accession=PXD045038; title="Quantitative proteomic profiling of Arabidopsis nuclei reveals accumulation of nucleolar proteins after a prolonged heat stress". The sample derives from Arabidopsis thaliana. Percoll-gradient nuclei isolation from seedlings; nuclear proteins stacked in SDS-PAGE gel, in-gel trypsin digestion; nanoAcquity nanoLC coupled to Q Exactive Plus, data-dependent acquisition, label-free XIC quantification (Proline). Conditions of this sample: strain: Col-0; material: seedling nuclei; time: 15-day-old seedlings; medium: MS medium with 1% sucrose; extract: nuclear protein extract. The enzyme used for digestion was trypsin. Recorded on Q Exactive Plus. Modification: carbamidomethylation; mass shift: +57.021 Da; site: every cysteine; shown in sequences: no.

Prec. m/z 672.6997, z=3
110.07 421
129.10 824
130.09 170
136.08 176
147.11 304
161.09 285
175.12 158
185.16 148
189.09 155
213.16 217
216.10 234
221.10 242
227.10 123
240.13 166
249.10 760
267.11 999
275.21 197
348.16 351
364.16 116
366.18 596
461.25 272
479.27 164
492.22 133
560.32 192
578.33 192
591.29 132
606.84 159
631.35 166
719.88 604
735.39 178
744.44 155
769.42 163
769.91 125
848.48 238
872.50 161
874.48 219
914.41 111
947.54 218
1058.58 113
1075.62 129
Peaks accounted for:
y1 147.11
y2 275.21
y6 735.39
y7 848.48
y8 947.54
y9 1075.62
y10^2 606.84
y12^2 719.88
y13^2 769.42
b2 267.11
b3 366.18
b4 479.27
b4^2 240.13
b5 578.33
y1-H2O 129.10
y1-NH3 130.09
y9-NH3 1058.58
b2-H2O 249.10
b3-H2O 348.16
b4-H2O 461.25
b5-H2O 560.32
int(VL-CO) 185.16
int(VL) 213.16
int(PE) 227.10
int(PEH) 364.16
int(PEHQ) 492.22
int(PEHQV) 591.29
imm H 110.07
Suggested sequence: EHVLVPEHQVLTTEEKK
Conf.: 0.99
Modified residues: none
Calculated monoisotopic mass: 2015.0688 Da
Explained intensity: 79%
Cleavages seen: 11 of 16
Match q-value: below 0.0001
Neutral mass: 2015.077 Da